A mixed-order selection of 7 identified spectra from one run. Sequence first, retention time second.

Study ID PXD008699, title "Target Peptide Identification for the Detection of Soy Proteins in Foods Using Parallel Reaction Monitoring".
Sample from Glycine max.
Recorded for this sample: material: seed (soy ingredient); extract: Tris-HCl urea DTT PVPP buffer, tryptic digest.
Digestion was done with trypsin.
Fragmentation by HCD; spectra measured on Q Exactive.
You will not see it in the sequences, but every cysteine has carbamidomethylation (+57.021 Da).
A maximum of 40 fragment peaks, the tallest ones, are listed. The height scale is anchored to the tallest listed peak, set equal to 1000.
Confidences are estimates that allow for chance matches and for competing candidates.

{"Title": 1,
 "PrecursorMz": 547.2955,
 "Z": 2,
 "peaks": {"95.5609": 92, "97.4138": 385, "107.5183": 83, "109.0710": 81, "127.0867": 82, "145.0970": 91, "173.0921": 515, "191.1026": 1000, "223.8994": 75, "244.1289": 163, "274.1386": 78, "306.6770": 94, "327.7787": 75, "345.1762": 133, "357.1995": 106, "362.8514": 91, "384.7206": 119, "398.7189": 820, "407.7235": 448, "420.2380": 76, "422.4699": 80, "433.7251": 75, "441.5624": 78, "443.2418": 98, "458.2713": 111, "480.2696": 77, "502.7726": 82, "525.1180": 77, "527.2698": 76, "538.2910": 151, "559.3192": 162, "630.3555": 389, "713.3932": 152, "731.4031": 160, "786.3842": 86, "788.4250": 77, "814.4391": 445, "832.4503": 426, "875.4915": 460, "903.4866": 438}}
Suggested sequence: RTTVTATTATA
Confidence: almost certain
Other possibilities: none found
Labelled peaks: y2 at 191.1026 | b4 at 458.2713 | b5 at 559.3192 | b6 at 630.3555 | b7 at 731.4031 | b8 at 832.4503 | b9 at 903.4866 | b10++ at 502.7726 | y2-H2O at 173.0921 | y3-H2O at 244.1289 | y4-H2O at 345.1762 | b6-H2O++ at 306.6770 | b7-H2O at 713.3932 | b7-H2O++ at 357.1995 | b8-H2O at 814.4391 | b8-H2O++ at 407.7235 | b9-H2O++ at 443.2418 | a9 at 875.4915 | p-H2O++ at 538.2910 | int. TAT at 274.1386
RT (min): 18.2

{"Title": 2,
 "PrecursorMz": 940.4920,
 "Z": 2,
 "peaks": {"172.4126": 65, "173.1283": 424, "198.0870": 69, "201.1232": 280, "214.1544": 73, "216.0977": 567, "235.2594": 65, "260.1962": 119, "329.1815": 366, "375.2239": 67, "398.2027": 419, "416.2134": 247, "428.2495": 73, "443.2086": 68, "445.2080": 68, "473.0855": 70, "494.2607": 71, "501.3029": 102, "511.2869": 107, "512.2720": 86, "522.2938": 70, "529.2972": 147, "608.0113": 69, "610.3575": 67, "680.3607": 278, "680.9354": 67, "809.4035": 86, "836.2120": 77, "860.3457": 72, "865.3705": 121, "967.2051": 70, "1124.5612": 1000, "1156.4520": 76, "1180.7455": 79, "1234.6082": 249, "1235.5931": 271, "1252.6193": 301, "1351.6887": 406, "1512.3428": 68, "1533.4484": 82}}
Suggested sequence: SLSQIVQPAFESAFDLK
Confidence: almost certain
Other possibilities: none found
Labelled peaks: y2 at 260.1962 | y3 at 375.2239 | y4 at 522.2938 | y6 at 680.3607 | y7 at 809.4035 | y10 at 1124.5612 | y11 at 1252.6193 | y12 at 1351.6887 | b2 at 201.1232 | b4 at 416.2134 | b5 at 529.2972 | y11-H2O at 1234.6082 | y11-NH3 at 1235.5931 | b4-H2O at 398.2027 | b5-H2O at 511.2869 | b5-NH3 at 512.2720 | b6-H2O at 610.3575 | a2 at 173.1283 | a5 at 501.3029 | int. SQ-H2O at 198.0870 | int. SQ at 216.0977 | int. LSQ at 329.1815 | int. SQIV at 428.2495 | int. PAFE at 445.2080
RT (min): 52.2

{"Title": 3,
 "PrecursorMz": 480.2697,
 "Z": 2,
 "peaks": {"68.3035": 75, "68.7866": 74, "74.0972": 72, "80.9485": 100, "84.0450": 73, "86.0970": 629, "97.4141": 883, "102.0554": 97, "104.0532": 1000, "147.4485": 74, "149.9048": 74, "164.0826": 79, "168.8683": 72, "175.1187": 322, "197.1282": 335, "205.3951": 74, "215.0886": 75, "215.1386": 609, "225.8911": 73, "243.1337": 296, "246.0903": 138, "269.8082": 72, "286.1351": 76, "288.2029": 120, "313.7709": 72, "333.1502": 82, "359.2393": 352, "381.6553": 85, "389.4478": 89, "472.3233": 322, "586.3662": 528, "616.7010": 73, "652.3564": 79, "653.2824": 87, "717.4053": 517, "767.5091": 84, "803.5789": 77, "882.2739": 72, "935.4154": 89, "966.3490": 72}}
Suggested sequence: ELMNLAIR
Confidence: almost certain
Other possibilities: none found
Labelled peaks: y1 at 175.1187 | y2 at 288.2029 | y3 at 359.2393 | y4 at 472.3233 | y5 at 586.3662 | y6 at 717.4053 | b2 at 243.1337 | a1 at 102.0554 | a2 at 215.1386 | int. MN at 246.0903 | imm. E-H2O at 84.0450 | imm. L/I at 86.0970 | imm. M at 104.0532
RT (min): 37.2

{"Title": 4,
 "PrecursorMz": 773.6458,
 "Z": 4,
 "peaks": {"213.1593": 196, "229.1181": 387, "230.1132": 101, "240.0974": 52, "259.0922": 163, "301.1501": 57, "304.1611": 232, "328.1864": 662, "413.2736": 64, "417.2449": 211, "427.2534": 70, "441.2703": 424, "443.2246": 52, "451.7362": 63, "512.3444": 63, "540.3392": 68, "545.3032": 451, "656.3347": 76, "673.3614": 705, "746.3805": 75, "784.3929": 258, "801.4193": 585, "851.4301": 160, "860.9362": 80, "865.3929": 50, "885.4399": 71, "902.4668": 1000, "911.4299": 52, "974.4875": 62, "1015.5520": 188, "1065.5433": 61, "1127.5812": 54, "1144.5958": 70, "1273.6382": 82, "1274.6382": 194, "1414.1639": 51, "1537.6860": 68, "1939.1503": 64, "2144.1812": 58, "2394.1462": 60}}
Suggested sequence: LDVLVNNAAEQHLTNSVEEITQQQLER
Confidence: almost certain
Other possibilities: none found
Labelled peaks: y2 at 304.1611 | y3 at 417.2449 | y4 at 545.3032 | y5 at 673.3614 | y6 at 801.4193 | y7 at 902.4668 | y7++ at 451.7362 | y8 at 1015.5520 | y9 at 1144.5958 | y10 at 1273.6382 | b2 at 229.1181 | b3 at 328.1864 | b4 at 441.2703 | b5 at 540.3392 | b18++ at 974.4875 | y5-NH3 at 656.3347 | y6-NH3 at 784.3929 | y7-NH3 at 885.4399 | y7-NH3++ at 443.2246 | a4 at 413.2736 | a5 at 512.3444 | int. VL at 213.1593 | int. TQ at 230.1132 | int. EE at 259.0922 | int. NSV at 301.1501 | int. DVLV at 427.2534
RT (min): 49.6

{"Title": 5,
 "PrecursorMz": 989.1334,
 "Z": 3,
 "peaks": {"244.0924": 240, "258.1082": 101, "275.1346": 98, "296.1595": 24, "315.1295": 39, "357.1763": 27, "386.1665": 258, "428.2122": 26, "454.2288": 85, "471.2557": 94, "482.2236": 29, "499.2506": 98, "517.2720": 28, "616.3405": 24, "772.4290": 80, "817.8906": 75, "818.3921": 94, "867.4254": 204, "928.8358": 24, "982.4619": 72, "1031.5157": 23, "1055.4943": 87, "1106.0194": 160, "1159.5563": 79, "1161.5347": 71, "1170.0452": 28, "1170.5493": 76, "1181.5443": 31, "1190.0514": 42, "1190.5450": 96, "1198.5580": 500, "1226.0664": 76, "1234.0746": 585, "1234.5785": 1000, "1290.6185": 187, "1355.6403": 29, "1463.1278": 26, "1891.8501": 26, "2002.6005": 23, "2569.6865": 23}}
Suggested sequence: AADQIAGQTFNDVGRFDEEEGVVNVER
Confidence: almost certain
Other possibilities: none found
Labelled peaks: y4 at 517.2720 | y5 at 616.3405 | y7 at 772.4290 | y10 at 1159.5563 | y14++ at 817.8906 | y15++ at 867.4254 | y18++ at 1055.4943 | y19++ at 1106.0194 | y20++ at 1170.0452 | y21++ at 1198.5580 | y22++ at 1234.0746 | y23++ at 1290.6185 | b3 at 258.1082 | b4 at 386.1665 | b5 at 499.2506 | y20-NH3++ at 1161.5347 | y21-NH3++ at 1190.0514 | b5-NH3 at 482.2236 | a5 at 471.2557 | int. DQ at 244.0924 | int. ADQ at 315.1295 | int. DQI at 357.1763 | int. ADQI at 428.2122 | y14++ iso1 at 818.3921 | y20++ iso1 at 1170.5493 | y21-NH3++ iso1 at 1190.5450 | y22++ iso1 at 1234.5785
RT (min): 40.9

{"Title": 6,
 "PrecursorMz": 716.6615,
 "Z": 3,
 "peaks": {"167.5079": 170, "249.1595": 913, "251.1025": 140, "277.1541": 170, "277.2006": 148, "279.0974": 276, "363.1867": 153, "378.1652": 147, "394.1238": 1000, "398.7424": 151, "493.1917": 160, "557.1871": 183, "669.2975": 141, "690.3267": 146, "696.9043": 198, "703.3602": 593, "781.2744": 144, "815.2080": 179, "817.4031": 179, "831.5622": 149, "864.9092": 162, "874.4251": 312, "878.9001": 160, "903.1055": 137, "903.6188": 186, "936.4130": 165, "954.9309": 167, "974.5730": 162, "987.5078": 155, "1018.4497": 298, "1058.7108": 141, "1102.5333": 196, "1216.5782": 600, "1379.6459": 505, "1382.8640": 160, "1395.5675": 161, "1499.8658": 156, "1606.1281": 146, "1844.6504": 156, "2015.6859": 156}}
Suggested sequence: IYDYDVYNDLGNPDKSEK
Confidence: almost certain
Other possibilities: none found
Labelled peaks: y3 at 363.1867 | y6 at 703.3602 | y7 at 817.4031 | y8 at 874.4251 | y9 at 987.5078 | y10 at 1102.5333 | y11 at 1216.5782 | y12 at 1379.6459 | y12++ at 690.3267 | y15++ at 878.9001 | y16++ at 936.4130 | b2 at 277.1541 | a2 at 249.1595 | int. YD-CO at 251.1025 | int. YD at 279.0974 | int. YDV at 378.1652 | int. DYD at 394.1238 | int. DYDV at 493.1917 | int. YDYD at 557.1871
RT (min): 34.1

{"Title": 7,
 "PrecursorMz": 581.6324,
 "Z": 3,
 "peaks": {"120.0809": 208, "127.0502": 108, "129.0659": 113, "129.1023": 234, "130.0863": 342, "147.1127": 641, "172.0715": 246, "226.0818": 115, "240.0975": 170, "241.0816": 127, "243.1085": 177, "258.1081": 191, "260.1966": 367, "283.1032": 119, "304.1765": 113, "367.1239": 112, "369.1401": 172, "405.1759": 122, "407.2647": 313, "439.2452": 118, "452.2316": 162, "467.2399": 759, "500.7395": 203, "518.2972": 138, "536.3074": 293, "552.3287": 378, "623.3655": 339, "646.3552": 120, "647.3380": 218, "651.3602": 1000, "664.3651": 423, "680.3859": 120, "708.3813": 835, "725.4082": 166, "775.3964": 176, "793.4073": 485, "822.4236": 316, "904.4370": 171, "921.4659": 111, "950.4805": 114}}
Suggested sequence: RFYLAGNQEQEFLK
Confidence: almost certain
Other possibilities: none found
Labelled peaks: y1 at 147.1127 | y2 at 260.1966 | y3 at 407.2647 | y4 at 536.3074 | y5 at 664.3651 | y6 at 793.4073 | y7 at 921.4659 | b2 at 304.1765 | b3 at 467.2399 | b5 at 651.3602 | b6 at 708.3813 | b7 at 822.4236 | b8 at 950.4805 | y1-H2O at 129.1023 | y1-NH3 at 130.0863 | y4-H2O at 518.2972 | y5-H2O at 646.3552 | y5-NH3 at 647.3380 | y6-H2O at 775.3964 | y7-NH3 at 904.4370 | y7-H2O++ at 452.2316 | a3 at 439.2452 | a5 at 623.3655 | a6 at 680.3859 | int. AG at 129.0659 | int. GN at 172.0715 | int. QE-H2O at 240.0975 | int. NQ at 243.1085 | int. QE at 258.1081 | int. QEF at 405.1759 | imm. F at 120.0809
RT (min): 37.1